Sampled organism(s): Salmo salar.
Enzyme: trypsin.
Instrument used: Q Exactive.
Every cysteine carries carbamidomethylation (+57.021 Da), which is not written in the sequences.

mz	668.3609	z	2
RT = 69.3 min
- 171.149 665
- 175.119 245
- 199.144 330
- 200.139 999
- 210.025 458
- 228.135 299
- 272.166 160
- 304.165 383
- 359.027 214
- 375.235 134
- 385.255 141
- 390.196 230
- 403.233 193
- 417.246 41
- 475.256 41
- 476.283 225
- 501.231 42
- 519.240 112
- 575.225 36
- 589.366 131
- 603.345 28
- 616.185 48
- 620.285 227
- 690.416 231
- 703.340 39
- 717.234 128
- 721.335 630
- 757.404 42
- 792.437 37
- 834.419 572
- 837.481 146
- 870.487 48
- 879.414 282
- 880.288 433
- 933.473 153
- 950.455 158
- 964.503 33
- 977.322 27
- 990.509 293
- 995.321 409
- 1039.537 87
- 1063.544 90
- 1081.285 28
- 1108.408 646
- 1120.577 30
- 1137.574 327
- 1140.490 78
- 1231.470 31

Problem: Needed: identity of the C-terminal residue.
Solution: Lysine (K)

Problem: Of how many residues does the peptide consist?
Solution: A total of 12 residues.

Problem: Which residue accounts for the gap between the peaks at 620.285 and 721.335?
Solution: The two peaks differ by 101.050; this matches threonine (T), residue mass 101.048.

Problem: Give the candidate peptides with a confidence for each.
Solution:
#1 VVFGVITTENEK 99%

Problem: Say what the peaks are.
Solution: 171.15 a2 | 199.14 b2 | 304.17 internal VFG | 375.24 a4 | 390.20 y3 | 403.23 b4 | 417.25 internal FGVI | 501.23 y4-H2O | 519.24 y4 | 620.29 y5 | 721.34 y6 | 834.42 y7 | 990.51 y9 | 1137.57 y10

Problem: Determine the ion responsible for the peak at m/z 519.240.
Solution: The peak at m/z 519.240 is assigned to y4, which represents the last 4 residues (ENEK), charge 1+.

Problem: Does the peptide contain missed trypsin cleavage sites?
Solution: Count: 0.

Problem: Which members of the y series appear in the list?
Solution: y3, y4, y5, y6, y7, y9 and y10.